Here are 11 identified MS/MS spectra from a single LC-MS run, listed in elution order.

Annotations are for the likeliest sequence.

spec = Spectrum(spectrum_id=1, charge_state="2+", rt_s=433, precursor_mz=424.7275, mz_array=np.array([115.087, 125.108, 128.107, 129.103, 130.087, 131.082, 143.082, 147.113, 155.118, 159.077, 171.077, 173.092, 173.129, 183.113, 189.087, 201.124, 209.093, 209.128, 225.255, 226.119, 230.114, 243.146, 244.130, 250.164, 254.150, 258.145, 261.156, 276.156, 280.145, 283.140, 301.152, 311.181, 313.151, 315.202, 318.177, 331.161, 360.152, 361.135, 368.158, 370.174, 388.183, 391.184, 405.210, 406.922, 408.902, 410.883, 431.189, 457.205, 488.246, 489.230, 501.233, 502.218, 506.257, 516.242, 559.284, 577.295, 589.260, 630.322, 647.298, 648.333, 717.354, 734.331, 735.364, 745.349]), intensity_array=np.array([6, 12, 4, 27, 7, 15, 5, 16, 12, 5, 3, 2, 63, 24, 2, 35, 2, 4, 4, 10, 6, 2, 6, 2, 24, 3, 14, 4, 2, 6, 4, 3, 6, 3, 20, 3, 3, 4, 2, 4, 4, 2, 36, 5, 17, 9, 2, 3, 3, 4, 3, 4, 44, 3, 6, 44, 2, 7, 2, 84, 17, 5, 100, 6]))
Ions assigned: 147.113 is y1 +K | 261.156 is y2 +N | 318.177 is y3 +G | 405.210 is y4 +S | 506.257 is y5 +T | 577.295 is y6 +A | 648.333 is y7 +A | 735.364 is y8 +S | 201.124 is b2 +LS | 129.103 is y1-H2O | 130.087 is y1-NH3 | 243.146 is y2-H2O | 244.130 is y2-NH3 | 301.152 is y3-NH3 | 388.183 is y4-NH3 | 488.246 is y5-H2O | 489.230 is y5-NH3 | 559.284 is y6-H2O | 280.145 is y6-H2O 2+ | 630.322 is y7-H2O | 717.354 is y8-H2O | 183.113 is b2-H2O | 254.150 is b3-H2O | 173.129 is a2 | 115.087 is AA-CO internal | 131.082 is SA-CO internal | 143.082 is AA internal | 159.077 is SA internal | 171.077 is TS-H2O internal | 173.092 is AT internal | 189.087 is TS internal | 230.114 is SAA internal | 331.161 is SAAT internal | 360.152 is TSGN internal
Possible sequences:
1. LSAATSGNK: 99%
Error: +0.6 ppm

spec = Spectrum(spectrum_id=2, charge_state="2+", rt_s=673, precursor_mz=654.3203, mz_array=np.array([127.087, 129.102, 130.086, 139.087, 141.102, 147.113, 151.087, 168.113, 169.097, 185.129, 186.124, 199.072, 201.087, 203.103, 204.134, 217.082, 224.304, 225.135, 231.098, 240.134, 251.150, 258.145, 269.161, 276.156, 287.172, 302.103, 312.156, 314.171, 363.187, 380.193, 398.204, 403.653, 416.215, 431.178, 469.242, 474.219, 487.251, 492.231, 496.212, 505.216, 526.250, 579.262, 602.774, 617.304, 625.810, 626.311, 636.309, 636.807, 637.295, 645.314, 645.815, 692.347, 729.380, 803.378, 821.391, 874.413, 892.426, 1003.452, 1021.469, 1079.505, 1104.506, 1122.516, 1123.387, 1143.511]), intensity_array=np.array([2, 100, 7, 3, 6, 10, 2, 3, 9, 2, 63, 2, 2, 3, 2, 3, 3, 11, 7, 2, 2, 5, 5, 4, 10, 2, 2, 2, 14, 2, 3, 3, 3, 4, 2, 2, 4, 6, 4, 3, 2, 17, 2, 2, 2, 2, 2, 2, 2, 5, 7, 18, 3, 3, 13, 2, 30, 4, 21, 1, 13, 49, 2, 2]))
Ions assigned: 147.113 is y1 +K | 276.156 is y2 +E | 363.187 is y3 +S | 492.231 is y4 +E | 579.262 is y5 +S | 692.347 is y6 +L | 821.391 is y7 +E | 892.426 is y8 +A | 1021.469 is y9 +E | 1122.516 is y10 +T | 625.810 is y11 2+ +K | 186.124 is b2 +GK | 287.172 is b3 +T | 416.215 is b4 +E | 487.251 is b5 +A | 729.380 is b7 +EL | 129.102 is y1-H2O | 130.086 is y1-NH3 | 258.145 is y2-H2O | 474.219 is y4-H2O | 803.378 is y7-H2O | 874.413 is y8-H2O | 1003.452 is y9-H2O | 1104.506 is y10-H2O | 168.113 is b2-H2O | 169.097 is b2-NH3 | 269.161 is b3-H2O | 398.204 is b4-H2O | 469.242 is b5-H2O | 1143.511 is b11-H2O | 645.314 is p-H2O 2+ | 199.072 is SE-H2O internal | 201.087 is EA internal | 203.103 is TE-CO internal | 217.082 is SE internal | 231.098 is TE internal | 314.171 is AEL internal | 431.178 is TEAE internal | 626.311 is y11 2+ isotope | 645.815 is p-H2O 2+ isotope
Possible sequences:
1. GKTEAELSESEK: 99%
Error: +0.6 ppm

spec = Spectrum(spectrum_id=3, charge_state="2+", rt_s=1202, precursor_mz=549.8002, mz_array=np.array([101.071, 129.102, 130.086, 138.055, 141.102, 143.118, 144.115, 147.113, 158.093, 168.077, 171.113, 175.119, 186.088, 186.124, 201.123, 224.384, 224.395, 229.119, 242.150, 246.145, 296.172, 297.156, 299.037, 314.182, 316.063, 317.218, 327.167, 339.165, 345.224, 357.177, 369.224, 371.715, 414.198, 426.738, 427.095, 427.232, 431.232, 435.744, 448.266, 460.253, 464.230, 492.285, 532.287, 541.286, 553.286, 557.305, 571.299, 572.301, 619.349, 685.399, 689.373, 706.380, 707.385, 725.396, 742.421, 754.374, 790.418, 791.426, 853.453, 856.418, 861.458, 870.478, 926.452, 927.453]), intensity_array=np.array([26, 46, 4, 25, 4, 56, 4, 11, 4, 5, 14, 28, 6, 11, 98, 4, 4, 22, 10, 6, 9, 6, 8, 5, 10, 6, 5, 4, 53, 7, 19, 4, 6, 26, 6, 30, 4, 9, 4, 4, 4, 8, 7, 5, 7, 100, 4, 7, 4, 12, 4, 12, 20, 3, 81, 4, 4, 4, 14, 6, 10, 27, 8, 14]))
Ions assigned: 175.119 is y1 +R | 345.224 is y3 +GL | 460.253 is y4 +D | 557.305 is y5 +P | 685.399 is y6 +K | 742.421 is y7 +G | 371.715 is y7 2+ | 870.478 is y8 +Q | 435.744 is y8 2+ | 492.285 is y9 2+ +L | 229.119 is b2 +DL | 357.177 is b3 +Q | 414.198 is b4 +G | 754.374 is b7 +KPD | 158.093 is y1-NH3 | 725.396 is y7-NH3 | 853.453 is y8-NH3 | 426.738 is y8-H2O 2+ | 427.232 is y8-NH3 2+ | 339.165 is b3-H2O | 201.123 is a2 | 541.286 is p-NH3 2+ | 143.118 is GL-CO internal | 171.113 is GL internal | 186.088 is QG internal | 186.124 is GK internal | 242.150 is LQ internal | 314.182 is QGK internal | 101.071 is immonium Q
Possible sequences:
1. DLQGKPDGLR: 99%
Error: +2.7 ppm

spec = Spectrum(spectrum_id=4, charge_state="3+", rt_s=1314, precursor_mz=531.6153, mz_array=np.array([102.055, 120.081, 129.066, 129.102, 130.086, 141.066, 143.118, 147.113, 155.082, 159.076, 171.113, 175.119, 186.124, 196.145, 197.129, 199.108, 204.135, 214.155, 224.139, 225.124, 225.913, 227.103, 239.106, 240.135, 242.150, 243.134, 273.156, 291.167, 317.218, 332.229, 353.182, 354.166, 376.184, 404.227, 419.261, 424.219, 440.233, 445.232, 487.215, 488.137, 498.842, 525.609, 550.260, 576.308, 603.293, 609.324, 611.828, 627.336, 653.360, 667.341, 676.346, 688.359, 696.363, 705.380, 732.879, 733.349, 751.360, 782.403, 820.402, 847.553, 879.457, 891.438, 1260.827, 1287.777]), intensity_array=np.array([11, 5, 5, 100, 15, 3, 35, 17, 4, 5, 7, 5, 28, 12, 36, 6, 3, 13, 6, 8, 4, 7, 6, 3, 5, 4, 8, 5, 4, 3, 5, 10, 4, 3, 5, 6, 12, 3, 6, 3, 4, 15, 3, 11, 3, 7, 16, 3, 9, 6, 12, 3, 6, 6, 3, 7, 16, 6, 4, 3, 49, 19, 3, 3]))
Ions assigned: 147.113 is y1 +K | 204.135 is y2 +G | 376.184 is y4 +GD | 732.879 is y14 2+ | 782.403 is b7 | 879.457 is b8 +P | 129.102 is y1-H2O | 130.086 is y1-NH3 | 186.124 is y2-H2O | 696.363 is y7-H2O | 525.609 is p-H2O 3+ | 102.055 is immonium E
Possible sequences:
1. QESPLINPQPIGDGK: 90%
Error: +2.2 ppm

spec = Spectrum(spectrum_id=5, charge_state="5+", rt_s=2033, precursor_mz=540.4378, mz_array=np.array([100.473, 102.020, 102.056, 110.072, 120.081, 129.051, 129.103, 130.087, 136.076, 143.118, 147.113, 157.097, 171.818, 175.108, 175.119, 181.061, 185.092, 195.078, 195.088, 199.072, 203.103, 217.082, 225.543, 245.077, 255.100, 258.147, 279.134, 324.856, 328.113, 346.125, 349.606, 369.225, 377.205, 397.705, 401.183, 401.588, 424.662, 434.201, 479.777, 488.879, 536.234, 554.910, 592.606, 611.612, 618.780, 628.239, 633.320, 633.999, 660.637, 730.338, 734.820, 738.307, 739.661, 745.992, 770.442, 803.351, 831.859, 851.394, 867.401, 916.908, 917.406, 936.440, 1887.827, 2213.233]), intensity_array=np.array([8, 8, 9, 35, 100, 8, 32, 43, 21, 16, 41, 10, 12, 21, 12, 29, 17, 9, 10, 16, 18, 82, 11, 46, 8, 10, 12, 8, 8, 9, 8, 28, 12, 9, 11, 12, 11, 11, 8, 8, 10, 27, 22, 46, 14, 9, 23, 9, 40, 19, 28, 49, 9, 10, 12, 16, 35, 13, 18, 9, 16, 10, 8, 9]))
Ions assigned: 147.113 is y1 +K | 377.205 is y3 +TE | 730.338 is y6 +SHE | 867.401 is y7 +H | 434.201 is y7 2+ | 734.820 is y12 2+ | 803.351 is y13 2+ +H | 831.859 is y14 2+ +G | 554.910 is y14 3+ | 592.606 is y15 3+ +I | 916.908 is y16 2+ +G | 611.612 is y16 3+ | 660.637 is y17 3+ +F | 245.077 is b2 +DE | 346.125 is b3 +T | 129.103 is y1-H2O | 130.087 is y1-NH3 | 258.147 is y2-H2O | 328.113 is b3-H2O | 217.082 is a2 | 175.108 is TT-CO internal | 185.092 is TT-H2O internal | 195.088 is GH internal | 203.103 is TT internal | 102.056 is immonium E | 110.072 is immonium H | 120.081 is immonium F | 917.406 is y16 2+ isotope
Possible sequences:
1. DETTNGTFGIGHDTEQQHSHETEK: 99%
Error: -0.5 ppm

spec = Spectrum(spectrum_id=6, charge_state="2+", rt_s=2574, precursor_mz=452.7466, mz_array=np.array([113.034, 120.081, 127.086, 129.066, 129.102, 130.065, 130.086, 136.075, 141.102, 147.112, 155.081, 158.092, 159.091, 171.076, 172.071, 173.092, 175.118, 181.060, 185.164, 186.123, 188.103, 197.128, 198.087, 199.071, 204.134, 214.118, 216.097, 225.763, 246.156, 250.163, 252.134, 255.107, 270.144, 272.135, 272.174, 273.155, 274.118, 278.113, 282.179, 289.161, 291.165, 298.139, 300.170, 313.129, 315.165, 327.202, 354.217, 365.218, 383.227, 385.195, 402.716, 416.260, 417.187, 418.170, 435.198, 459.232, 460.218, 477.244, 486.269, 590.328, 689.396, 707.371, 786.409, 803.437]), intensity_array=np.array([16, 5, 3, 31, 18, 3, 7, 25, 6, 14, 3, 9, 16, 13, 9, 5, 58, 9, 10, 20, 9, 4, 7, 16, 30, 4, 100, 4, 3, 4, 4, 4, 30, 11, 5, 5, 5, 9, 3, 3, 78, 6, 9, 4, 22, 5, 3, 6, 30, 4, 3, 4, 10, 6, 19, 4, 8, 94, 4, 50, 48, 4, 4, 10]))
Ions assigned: 147.112 is y1 +K | 204.134 is y2 +G | 291.165 is y3 +S | 477.244 is y4 +W | 590.328 is y5 +I | 689.396 is y6 +V | 803.437 is y7 +N | 216.097 is b2 +TN | 315.165 is b3 +V | 129.102 is y1-H2O | 130.086 is y1-NH3 | 186.123 is y2-H2O | 273.155 is y3-H2O | 459.232 is y4-H2O | 460.218 is y4-NH3 | 786.409 is y7-NH3 | 198.087 is b2-H2O | 199.071 is b2-NH3 | 298.139 is b3-NH3 | 188.103 is a2 | 214.118 is NV internal | 272.174 is IW-CO internal | 274.118 is WS internal | 300.170 is IW internal | 327.202 is NVI internal | 486.269 is VIWS internal | 159.091 is immonium W
Possible sequences:
1. TNVIWSGK: 99%
Error: -3.1 ppm

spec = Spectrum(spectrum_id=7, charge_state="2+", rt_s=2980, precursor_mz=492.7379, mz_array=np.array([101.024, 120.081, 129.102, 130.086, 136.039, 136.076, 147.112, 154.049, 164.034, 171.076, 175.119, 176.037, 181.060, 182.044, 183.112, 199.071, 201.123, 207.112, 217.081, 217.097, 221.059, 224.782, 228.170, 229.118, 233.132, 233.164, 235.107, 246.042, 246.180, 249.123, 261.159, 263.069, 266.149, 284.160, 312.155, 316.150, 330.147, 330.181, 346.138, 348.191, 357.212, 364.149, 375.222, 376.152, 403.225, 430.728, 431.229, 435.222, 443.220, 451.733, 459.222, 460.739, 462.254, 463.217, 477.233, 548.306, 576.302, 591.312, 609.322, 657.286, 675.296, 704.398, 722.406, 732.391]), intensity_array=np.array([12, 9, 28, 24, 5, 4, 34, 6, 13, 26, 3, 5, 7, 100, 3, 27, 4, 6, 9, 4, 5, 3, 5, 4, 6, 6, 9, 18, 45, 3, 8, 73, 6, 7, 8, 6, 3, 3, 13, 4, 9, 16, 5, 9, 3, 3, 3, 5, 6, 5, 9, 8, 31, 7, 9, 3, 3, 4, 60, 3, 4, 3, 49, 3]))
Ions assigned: 147.112 is y1 +K | 246.180 is y2 +V | 375.222 is y3 +E | 462.254 is y4 +S | 609.322 is y5 +F | 722.406 is y6 +I | 435.222 is y7 2+ +M[Oxidation] | 263.069 is b2 +DM[Oxidation] | 376.152 is b3 +I | 129.102 is y1-H2O | 130.086 is y1-NH3 | 228.170 is y2-H2O | 357.212 is y3-H2O | 591.312 is y5-H2O | 704.398 is y6-H2O | 403.225 is y7-CH4SO 2+ | 199.071 is b2-CH4SO | 312.155 is b3-CH4SO | 459.222 is b4-CH4SO | 675.296 is b6-CH4SO | 460.739 is p-CH4SO 2+ | 201.123 is EV-CO internal | 207.112 is FS-CO internal | 217.081 is SE internal | 217.097 is FS-H2O internal | 229.118 is EV internal | 233.164 is IF-CO internal | 235.107 is FS internal | 261.159 is IF internal | 316.150 is SEV internal | 330.181 is IFS-H2O internal | 346.138 is FSE-H2O internal | 348.191 is IFS internal | 364.149 is FSE internal | 463.217 is FSEV internal | 477.233 is IFSE internal | 120.081 is immonium F
Possible sequences:
1. DM[Oxidation]IFSEVK: 99%
Error: -2.2 ppm

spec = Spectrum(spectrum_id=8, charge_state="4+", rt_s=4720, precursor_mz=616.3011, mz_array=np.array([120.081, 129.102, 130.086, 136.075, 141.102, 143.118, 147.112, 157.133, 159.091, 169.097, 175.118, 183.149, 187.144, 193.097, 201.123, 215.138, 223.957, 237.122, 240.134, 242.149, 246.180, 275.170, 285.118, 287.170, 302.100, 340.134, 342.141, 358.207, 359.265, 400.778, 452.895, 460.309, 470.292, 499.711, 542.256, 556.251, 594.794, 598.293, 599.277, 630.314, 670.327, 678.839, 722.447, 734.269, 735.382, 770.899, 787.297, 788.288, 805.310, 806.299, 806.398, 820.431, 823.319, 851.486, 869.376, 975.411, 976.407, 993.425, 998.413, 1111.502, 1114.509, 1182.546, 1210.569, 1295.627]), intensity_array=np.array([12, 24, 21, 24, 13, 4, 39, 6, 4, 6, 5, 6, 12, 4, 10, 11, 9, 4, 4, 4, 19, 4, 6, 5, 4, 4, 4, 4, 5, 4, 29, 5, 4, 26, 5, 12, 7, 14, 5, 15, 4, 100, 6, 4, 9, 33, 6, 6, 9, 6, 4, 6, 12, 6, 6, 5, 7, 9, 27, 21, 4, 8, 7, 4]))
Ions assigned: 147.112 is y1 +K | 246.180 is y2 +V | 359.265 is y3 +L | 594.794 is y11 2+ | 630.314 is y12 2+ +A | 678.839 is y13 2+ +P | 452.895 is y13 3+ | 735.382 is y14 2+ +L | 770.899 is y15 2+ +A | 820.431 is y16 2+ +V | 823.319 is b9 | 993.425 is b11 +VA | 129.102 is y1-H2O | 130.086 is y1-NH3 | 470.292 is y4-H2O | 670.327 is y13-NH3 2+ | 285.118 is b4-H2O | 342.141 is b5-H2O | 734.269 is b8-H2O | 805.310 is b9-H2O | 806.299 is b9-NH3 | 975.411 is b11-H2O | 976.407 is b11-NH3 | 141.102 is PA-CO internal | 169.097 is PA internal | 242.149 is AVA internal | 302.100 is GDE internal | 136.075 is immonium Y
Possible sequences:
1. GGSTGYDNAVALPAGGRGDEEELVK: 90%
Error: +1.3 ppm

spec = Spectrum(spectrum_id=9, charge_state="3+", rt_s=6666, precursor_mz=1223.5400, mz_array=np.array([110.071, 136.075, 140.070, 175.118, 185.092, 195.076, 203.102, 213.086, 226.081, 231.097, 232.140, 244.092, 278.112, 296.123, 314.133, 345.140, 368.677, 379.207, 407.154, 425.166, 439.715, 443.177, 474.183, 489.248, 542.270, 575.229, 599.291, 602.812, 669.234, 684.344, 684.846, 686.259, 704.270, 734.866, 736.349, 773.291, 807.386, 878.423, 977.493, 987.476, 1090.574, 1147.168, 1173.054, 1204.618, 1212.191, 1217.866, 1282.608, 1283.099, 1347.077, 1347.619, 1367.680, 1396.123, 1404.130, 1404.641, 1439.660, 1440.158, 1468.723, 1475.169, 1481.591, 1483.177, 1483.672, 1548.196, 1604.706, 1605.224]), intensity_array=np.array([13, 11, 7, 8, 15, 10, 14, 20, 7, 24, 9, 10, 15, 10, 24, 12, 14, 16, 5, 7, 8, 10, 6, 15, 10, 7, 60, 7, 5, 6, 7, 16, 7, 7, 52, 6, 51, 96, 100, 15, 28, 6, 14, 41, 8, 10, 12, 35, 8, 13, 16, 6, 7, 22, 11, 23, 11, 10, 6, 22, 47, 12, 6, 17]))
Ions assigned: 175.118 is y1 +R | 232.140 is y2 +G | 379.207 is y3 +F | 542.270 is y4 +Y | 599.291 is y5 +G | 736.349 is y6 +H | 368.677 is y6 2+ | 807.386 is y7 +A | 878.423 is y8 +A | 439.715 is y8 2+ | 977.493 is y9 +V | 489.248 is y9 2+ | 1090.574 is y10 +I | 1204.618 is y11 +N | 602.812 is y11 2+ | 1367.680 is y12 +Y | 684.344 is y12 2+ | 1468.723 is y13 +T | 734.866 is y13 2+ | 1404.130 is y24 2+ | 1439.660 is y25 2+ +A | 1483.177 is y26 2+ +S | 1604.706 is y28 2+ +NE | 231.097 is b2 +ET | 575.229 is b5 +TEN | 704.270 is b6 +E | 213.086 is b2-H2O | 314.133 is b3-H2O | 443.177 is b4-H2O | 686.259 is b6-H2O | 773.291 is b7-H2O | 203.102 is a2 | 1217.866 is p-NH3 3+ | 226.081 is EN-H2O internal | 244.092 is EN internal | 278.112 is YN internal | 345.140 is TEN internal | 474.183 is TENE internal | 110.071 is immonium H | 136.075 is immonium Y | 684.846 is y12 2+ isotope | 1404.641 is y24 2+ isotope | 1440.158 is y25 2+ isotope | 1483.672 is y26 2+ isotope
Possible sequences:
1. ETTENESANEGYRFGQEEETYNIVAAHGYFGR: 99%
Error: -2.9 ppm

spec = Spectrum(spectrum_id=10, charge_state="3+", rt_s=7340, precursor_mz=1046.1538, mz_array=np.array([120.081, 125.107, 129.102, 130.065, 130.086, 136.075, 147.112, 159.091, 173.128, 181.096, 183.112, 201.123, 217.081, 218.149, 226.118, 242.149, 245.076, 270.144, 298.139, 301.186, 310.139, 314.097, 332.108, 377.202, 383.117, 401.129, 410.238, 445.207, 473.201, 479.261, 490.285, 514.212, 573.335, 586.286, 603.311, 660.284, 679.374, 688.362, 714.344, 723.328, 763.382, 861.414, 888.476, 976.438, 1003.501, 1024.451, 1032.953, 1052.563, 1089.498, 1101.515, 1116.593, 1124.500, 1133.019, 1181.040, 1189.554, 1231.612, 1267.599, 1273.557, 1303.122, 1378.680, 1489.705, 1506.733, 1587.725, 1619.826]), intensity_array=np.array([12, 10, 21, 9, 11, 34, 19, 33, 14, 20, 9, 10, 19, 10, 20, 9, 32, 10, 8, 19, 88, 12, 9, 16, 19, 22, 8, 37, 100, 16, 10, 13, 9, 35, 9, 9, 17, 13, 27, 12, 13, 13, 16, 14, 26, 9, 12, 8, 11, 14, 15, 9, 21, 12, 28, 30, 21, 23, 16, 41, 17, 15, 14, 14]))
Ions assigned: 147.112 is y1 +K | 377.202 is y3 +TE | 490.285 is y4 +I | 763.382 is y7 +SGE | 1101.515 is y10 +SNH | 1273.557 is y12 +GD | 1587.725 is y15 +SNL | 1032.953 is y19 2+ | 1089.498 is y20 2+ +L | 1133.019 is y21 2+ +S | 1189.554 is y22 2+ +L | 1267.599 is y24 2+ +GV | 1303.122 is y25 2+ +A | 245.076 is b2 +DE | 332.108 is b3 +S | 660.284 is b7 | 129.102 is y1-H2O | 130.086 is y1-NH3 | 1024.451 is y19-NH3 2+ | 1124.500 is y21-NH3 2+ | 1181.040 is y22-NH3 2+ | 314.097 is b3-H2O | 401.129 is b4-H2O | 514.212 is b5-H2O | 217.081 is a2 | 242.149 is LAG internal | 120.081 is immonium F
Possible sequences:
1. DESSLAGVLSLENSFSNLGDSNHSGEITEK: 99%
Error: -2.7 ppm

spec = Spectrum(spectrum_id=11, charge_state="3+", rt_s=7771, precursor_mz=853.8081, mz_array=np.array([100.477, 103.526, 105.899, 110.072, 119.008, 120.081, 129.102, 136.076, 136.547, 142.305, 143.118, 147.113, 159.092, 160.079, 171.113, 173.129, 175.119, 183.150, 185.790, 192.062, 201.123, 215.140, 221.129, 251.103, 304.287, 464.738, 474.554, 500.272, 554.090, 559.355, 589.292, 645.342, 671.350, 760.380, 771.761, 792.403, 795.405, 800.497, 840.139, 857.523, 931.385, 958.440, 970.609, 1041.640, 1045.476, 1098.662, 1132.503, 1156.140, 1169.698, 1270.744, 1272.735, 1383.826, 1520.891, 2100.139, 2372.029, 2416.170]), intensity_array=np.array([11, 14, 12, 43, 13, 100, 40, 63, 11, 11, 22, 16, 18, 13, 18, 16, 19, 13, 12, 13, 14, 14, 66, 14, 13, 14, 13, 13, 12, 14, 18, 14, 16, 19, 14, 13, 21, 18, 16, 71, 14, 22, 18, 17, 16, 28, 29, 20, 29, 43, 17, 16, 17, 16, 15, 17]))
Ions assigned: 175.119 is y1 +R | 559.355 is y5 | 800.497 is y8 +GLA | 857.523 is y9 +G | 970.609 is y10 +I | 1041.640 is y11 +A | 1098.662 is y12 +G | 1169.698 is y13 +A | 1270.744 is y14 +T | 1383.826 is y15 +L | 1520.891 is y16 +H | 1156.140 is y24 2+ | 645.342 is b12 2+ | 795.405 is b16 2+ | 221.129 is a2 | 143.118 is AV-CO internal | 171.113 is AV internal | 173.129 is LS-CO internal | 201.123 is LS internal | 215.140 is LT internal | 110.072 is immonium H | 120.081 is immonium F
Possible sequences:
1. TFPDHLSAVAHLTAGAIGGLAASLIR: 90%
Error: +2.2 ppm

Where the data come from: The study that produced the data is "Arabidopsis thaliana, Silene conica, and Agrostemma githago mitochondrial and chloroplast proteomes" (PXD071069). Sample conditions: organism: Arabidopsis thaliana; strain: Col-0; material: purified chloroplasts from rosette leaves; time: about 9 weeks after sowing; medium: potting mix, short day (10 h light); extract: PreOmics iST lysis, S-trap tryptic digest. Digestion: trypsin. Which instrument and fragmentation? Q Exactive HF and HCD.